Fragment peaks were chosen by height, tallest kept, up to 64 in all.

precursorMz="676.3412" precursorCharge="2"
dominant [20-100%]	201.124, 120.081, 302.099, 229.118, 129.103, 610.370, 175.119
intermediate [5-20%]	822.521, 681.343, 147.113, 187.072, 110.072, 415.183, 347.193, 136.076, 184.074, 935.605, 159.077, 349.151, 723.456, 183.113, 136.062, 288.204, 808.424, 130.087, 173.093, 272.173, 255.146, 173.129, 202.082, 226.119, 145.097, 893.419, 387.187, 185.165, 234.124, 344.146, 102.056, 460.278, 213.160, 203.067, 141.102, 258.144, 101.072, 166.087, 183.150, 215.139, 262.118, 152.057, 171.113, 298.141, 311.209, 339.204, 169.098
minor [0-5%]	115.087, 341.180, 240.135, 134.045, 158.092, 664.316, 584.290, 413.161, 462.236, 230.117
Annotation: 147.113 y1, 347.193 y3, 460.278 y4, 808.424 y7, 229.118 b2, 344.146 b3, 129.103 y1-H2O, 130.087 y1-NH3, 258.144 y2-H2O, 201.124 a2, 349.151 internal-SNF, 462.236 internal-LSNF, 102.056 immonium E, 120.081 immonium F
Peptide call: DLDSLSNFIAEK
Estimated probability: 99%
Formula: C59H94N14O22 | Theoretical neutral mass: 1350.6667 Da | Error: +0.8 ppm | Matched intensity: 41% | Species: Neurospora crassa | Measured neutral mass: 1350.668 Da

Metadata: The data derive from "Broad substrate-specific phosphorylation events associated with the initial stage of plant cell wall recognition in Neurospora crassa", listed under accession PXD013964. Biological source: Neurospora crassa. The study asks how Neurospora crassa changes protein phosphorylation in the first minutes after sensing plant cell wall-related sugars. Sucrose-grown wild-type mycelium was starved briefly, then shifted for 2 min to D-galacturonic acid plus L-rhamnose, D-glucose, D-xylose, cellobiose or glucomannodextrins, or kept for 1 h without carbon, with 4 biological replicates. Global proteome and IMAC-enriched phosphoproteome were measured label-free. Sample conditions: strain: FGSC 2489; genotype: wild type; medium: Vogel's salts, pre-grown on 2% sucrose; treatment: glucomannodextrins; dose: 2 mM; time: 2 minute; extract: IMAC phosphopeptide enrichment. The digest was prepared with trypsin. For these measurements the instrument was Q Exactive.